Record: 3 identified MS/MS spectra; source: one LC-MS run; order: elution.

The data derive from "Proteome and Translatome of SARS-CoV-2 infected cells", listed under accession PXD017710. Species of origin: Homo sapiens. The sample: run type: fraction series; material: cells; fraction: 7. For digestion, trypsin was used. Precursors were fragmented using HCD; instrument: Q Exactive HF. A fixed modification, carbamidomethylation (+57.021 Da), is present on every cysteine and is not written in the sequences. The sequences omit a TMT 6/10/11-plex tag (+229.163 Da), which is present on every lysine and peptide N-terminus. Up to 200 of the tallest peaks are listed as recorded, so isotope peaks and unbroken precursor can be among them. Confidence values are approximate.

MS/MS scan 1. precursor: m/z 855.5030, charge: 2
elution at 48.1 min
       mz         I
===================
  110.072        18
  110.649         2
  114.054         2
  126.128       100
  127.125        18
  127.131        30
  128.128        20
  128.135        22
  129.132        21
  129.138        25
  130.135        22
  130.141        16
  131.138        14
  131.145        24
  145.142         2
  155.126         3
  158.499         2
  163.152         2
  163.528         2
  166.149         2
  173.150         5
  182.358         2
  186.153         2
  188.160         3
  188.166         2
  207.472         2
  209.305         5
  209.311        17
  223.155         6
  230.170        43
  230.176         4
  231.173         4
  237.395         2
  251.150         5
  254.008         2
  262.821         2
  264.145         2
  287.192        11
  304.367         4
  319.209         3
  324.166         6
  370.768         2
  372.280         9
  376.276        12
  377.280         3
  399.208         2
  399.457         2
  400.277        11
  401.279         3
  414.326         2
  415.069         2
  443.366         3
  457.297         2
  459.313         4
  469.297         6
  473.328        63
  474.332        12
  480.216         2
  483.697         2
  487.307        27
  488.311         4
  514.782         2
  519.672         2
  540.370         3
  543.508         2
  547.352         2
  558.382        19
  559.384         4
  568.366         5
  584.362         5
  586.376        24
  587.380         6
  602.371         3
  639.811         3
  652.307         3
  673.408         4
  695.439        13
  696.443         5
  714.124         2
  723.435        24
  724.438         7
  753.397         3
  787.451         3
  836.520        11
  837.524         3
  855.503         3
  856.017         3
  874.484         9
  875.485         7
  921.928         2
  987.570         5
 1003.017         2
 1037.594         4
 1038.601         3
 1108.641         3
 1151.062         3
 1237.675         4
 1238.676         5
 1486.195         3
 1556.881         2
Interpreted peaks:
376.276 → y1
473.328 → y2
602.371 → y3
673.408 → y4
787.451 → y5
874.484 → y6
987.570 → y7
287.192 → b1
400.277 → b2
487.307 → b3
586.376 → b4
723.435 → b5
836.520 → b6
1037.594 → b8
1108.641 → b9
1237.675 → b10
584.362 → y3-H2O
469.297 → b3-H2O
568.366 → b4-H2O
372.280 → a2
459.313 → a3
558.382 → a4
695.439 → a5
855.503 → parent++
223.155 → internal HI-CO
251.150 → internal HI
324.166 → internal SVH
110.072 → immonium H
230.170 → tag ion
126.128 → reporter
127.125 → reporter
127.131 → reporter
128.128 → reporter
128.135 → reporter
129.132 → reporter
129.138 → reporter
130.135 → reporter
130.141 → reporter
131.138 → reporter
131.145 → reporter
231.173 → tag ion M+1
377.280 → y1 M+1
401.279 → b2 M+1
474.332 → y2 M+1
488.311 → b3 M+1
559.384 → a4 M+1
587.380 → b4 M+1
696.443 → a5 M+1
724.438 → b5 M+1
837.524 → b6 M+1
875.485 → y6 M+1
1038.601 → b8 M+1
1238.676 → b10 M+1
Peptide candidates:
1. GISVHISNAEPK	very strong
Chemical formula: C70[13C]8H130N18[15N]2O22
Mass error: +2.2 ppm

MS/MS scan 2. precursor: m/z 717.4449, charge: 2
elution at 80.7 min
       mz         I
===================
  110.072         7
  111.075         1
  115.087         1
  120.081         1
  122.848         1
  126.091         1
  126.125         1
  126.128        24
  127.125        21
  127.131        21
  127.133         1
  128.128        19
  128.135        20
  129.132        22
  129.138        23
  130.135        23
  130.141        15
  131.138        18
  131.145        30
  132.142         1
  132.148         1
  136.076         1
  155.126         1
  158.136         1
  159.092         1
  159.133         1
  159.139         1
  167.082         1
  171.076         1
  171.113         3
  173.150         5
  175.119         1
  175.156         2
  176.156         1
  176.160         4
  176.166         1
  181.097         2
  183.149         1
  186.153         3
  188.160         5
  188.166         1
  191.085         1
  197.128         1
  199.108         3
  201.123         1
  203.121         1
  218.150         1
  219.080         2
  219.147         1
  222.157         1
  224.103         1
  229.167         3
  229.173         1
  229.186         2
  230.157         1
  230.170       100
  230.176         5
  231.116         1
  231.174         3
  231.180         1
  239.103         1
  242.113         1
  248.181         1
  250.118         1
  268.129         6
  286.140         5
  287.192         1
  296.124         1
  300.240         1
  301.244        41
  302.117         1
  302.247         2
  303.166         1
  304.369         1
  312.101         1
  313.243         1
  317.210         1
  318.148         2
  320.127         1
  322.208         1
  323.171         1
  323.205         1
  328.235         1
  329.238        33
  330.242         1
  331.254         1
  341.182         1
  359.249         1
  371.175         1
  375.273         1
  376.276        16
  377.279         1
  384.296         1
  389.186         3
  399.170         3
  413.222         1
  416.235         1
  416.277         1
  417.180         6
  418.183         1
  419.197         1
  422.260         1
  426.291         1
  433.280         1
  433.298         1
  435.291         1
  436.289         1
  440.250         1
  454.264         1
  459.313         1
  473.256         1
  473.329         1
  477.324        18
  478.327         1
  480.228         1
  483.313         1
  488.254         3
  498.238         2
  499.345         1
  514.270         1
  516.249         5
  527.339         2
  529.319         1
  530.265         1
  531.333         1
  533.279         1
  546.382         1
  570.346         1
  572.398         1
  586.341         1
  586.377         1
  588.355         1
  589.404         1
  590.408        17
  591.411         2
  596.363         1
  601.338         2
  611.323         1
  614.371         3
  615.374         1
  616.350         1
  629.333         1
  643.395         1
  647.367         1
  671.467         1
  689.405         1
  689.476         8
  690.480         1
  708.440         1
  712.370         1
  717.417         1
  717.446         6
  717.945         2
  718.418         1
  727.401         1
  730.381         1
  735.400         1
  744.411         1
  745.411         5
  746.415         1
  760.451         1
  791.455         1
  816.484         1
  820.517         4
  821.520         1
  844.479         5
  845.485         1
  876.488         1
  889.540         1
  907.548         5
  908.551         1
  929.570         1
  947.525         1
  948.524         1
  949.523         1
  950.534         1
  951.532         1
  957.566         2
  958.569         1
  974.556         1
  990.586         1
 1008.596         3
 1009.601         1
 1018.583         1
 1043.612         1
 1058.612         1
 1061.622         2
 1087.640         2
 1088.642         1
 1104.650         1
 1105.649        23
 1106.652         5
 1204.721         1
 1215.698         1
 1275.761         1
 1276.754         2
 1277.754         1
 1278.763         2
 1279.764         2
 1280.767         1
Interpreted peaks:
376.276 → y1
477.324 → y2
590.408 → y3
689.476 → y4
820.517 → y5
907.548 → y6
1008.596 → y7
1105.649 → y8
329.238 → b1
426.291 → b2
527.339 → b3
614.371 → b4
745.411 → b5
844.479 → b6
957.566 → b7
1058.612 → b8
359.249 → y1-NH3
459.313 → y2-H2O
572.398 → y3-H2O
671.467 → y4-H2O
889.540 → y6-H2O
990.586 → y7-H2O
1087.640 → y8-H2O
596.363 → b4-H2O
727.401 → b5-H2O
301.244 → a1
499.345 → a3
586.377 → a4
717.417 → a5
816.484 → a6
929.570 → a7
708.440 → parent-H2O++
717.446 → parent++
171.113 → internal PT-CO
181.097 → internal PT-H2O
191.085 → internal SM-CO
199.108 → internal PT
203.121 → internal MV-CO
219.080 → internal SM
231.116 → internal MV
268.129 → internal PTS-H2O
286.140 → internal PTS
302.117 → internal TSM-H2O
318.148 → internal SMV
320.127 → internal TSM
417.180 → internal PTSM
419.197 → internal TSMV
516.249 → internal PTSMV
629.333 → internal PTSMVL
230.170 → tag ion
126.125 → reporter
126.128 → reporter
127.125 → reporter
127.131 → reporter
127.133 → reporter
128.128 → reporter
128.135 → reporter
129.132 → reporter
129.138 → reporter
130.135 → reporter
130.141 → reporter
131.138 → reporter
131.145 → reporter
132.142 → reporter M+1
132.148 → reporter M+1
231.174 → tag ion M+1
302.247 → a1 M+1
330.242 → b1 M+1
377.279 → y1 M+1
418.183 → internal PTSM M+1
478.327 → y2 M+1
591.411 → y3 M+1
615.374 → b4 M+1
690.480 → y4 M+1
717.945 → parent++ M+1
718.418 → a5 M+1
746.415 → b5 M+1
821.520 → y5 M+1
845.485 → b6 M+1
908.551 → y6 M+1
958.569 → b7 M+1
1009.601 → y7 M+1
1088.642 → y8-H2O M+1
1106.652 → y8 M+1
Peptide candidates:
1. VPTSMVLTK	very strong
Chemical formula: C59[13C]8H118N12[15N]2O17S
Mass error: +1.6 ppm

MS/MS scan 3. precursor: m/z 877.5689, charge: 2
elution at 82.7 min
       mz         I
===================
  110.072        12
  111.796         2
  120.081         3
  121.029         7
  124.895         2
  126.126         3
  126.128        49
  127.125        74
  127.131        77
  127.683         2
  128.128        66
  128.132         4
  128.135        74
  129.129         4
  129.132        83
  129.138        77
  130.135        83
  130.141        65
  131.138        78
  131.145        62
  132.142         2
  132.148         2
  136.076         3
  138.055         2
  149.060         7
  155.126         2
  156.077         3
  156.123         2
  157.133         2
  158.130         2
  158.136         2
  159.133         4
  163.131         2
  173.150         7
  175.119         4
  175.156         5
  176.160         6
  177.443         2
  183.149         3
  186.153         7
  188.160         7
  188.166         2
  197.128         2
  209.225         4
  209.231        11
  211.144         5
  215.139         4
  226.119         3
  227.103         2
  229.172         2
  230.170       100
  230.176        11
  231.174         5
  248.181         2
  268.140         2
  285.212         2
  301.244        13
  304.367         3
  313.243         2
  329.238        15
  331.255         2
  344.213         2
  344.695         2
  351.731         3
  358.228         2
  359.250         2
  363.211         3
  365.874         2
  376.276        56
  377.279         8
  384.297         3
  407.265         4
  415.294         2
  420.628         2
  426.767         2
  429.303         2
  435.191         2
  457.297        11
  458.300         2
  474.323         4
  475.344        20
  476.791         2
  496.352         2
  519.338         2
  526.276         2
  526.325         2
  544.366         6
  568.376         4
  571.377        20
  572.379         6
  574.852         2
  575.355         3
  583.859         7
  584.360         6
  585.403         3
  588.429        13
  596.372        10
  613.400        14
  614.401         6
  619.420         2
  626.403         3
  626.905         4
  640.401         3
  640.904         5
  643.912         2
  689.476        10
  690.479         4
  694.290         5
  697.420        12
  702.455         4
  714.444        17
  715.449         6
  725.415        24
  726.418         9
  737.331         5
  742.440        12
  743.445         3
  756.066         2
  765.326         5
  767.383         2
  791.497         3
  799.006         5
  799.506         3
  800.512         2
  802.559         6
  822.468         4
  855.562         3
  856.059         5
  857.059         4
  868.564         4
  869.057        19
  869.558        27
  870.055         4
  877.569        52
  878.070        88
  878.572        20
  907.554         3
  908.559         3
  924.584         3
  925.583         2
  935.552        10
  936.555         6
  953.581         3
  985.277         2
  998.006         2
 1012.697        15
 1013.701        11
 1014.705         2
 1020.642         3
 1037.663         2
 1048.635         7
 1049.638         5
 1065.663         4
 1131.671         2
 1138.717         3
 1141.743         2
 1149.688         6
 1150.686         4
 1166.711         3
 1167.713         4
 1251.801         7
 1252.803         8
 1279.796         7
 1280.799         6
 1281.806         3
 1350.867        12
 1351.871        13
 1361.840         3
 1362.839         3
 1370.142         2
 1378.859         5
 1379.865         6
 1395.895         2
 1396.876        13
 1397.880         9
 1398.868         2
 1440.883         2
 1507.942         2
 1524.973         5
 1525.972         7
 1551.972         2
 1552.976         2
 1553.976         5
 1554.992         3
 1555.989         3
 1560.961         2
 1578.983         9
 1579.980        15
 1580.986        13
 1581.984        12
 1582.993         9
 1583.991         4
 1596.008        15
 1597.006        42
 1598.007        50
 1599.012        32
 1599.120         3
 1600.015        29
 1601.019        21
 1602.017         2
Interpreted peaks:
376.276 → y1
475.344 → y2
588.429 → y3
689.476 → y4
802.559 → y5
1012.697 → y7
1141.743 → y8
571.377 → y8++
329.238 → b1
457.297 → b2
613.400 → b3
742.440 → b4
476.791 → b6++
1065.663 → b7
1166.711 → b8
583.859 → b8++
1279.796 → b9
640.401 → b9++
1378.859 → b10
359.250 → y1-NH3
596.372 → b3-NH3
725.415 → b4-NH3
822.468 → b5-NH3
935.552 → b6-NH3
1048.635 → b7-NH3
1149.688 → b8-NH3
574.852 → b8-H2O++
1361.840 → b10-NH3
301.244 → a1
429.303 → a2
585.403 → a3
714.444 → a4
1037.663 → a7
1138.717 → a8
1251.801 → a9
1350.867 → a10
868.564 → parent-H2O++
869.057 → parent-NH3++
877.569 → parent++
230.170 → tag ion
126.126 → reporter
126.128 → reporter
127.125 → reporter
127.131 → reporter
128.128 → reporter
128.132 → reporter
128.135 → reporter
129.129 → reporter
129.132 → reporter
129.138 → reporter
130.135 → reporter
130.141 → reporter
131.138 → reporter
131.145 → reporter
132.142 → reporter M+1
132.148 → reporter M+1
231.174 → tag ion M+1
377.279 → y1 M+1
458.300 → b2 M+1
584.360 → b8++ M+1
614.401 → b3 M+1
640.904 → b9++ M+1
690.479 → y4 M+1
715.449 → a4 M+1
726.418 → b4-NH3 M+1
743.445 → b4 M+1
869.558 → parent-NH3++ M+1
870.055 → parent-NH3++ M+2
878.070 → parent++ M+1
878.572 → parent++ M+2
936.555 → b6-NH3 M+1
1013.701 → y7 M+1
1014.705 → y7 M+2
1049.638 → b7-NH3 M+1
1150.686 → b8-NH3 M+1
1167.713 → b8 M+1
1252.803 → a9 M+1
1280.799 → b9 M+1
1281.806 → b9 M+2
1351.871 → a10 M+1
1362.839 → b10-NH3 M+1
1379.865 → b10 M+1
Peptide candidates:
1. VQREPLLTLVK	very strong
Chemical formula: C75[13C]8H146N18[15N]2O20
Mass error: +0.1 ppm